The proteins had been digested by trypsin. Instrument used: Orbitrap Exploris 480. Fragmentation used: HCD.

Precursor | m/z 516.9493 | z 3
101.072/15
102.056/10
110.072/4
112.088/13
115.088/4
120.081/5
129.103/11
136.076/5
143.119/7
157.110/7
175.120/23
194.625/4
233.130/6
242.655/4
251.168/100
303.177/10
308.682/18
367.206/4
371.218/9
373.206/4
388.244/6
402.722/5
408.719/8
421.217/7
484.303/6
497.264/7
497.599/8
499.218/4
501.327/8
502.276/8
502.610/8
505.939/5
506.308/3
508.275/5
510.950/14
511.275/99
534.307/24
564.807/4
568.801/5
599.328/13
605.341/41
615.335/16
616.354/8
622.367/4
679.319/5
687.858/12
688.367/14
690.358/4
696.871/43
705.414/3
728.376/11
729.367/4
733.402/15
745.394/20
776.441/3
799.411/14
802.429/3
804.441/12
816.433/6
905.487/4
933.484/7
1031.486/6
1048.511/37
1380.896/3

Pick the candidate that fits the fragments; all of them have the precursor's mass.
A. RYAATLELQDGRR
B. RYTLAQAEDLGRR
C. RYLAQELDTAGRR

B, that is, RYTLAQAEDLGRR. b and y ions with a match: 6 for A, 26 for B and 6 for C.

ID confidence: 0.99
Fragment matches: y4 2+ at 251.168, prec-NH3 3+ at 511.275, y12 2+ at 696.871, b5 at 605.341, b9 at 1048.511, b4 at 534.307, y1 at 175.120, y6 at 745.394, y5 2+ at 308.682, y11 2+ at 615.335, b6 at 733.402, imm. Q at 101.072, prec-H2O 3+ at 510.950, y7-NH3 at 799.411, imm. R-NH3 at 112.088, y5-NH3 at 599.328, b12 2+ at 687.858, b7 at 804.441, y6-NH3 at 728.376, imm. E at 102.056, b5 2+ at 303.177, y3-NH3 at 371.218, y7 2+ at 408.719, y5 at 616.354, y4 at 501.327, y1-H2O at 157.110, b3 at 421.217, b8 at 933.484, y4-NH3 at 484.303, b9-NH3 at 1031.486, y3 at 388.244, y7 at 816.433, imm. Y at 136.076, b7 2+ at 402.722, y9 2+ at 508.275, y10 2+ at 564.807, b6 2+ at 367.206, a8 at 905.487, y6 2+ at 373.206, y3 2+ at 194.625, y4-NH3 2+ at 242.655, a7 at 776.441, a4 at 506.308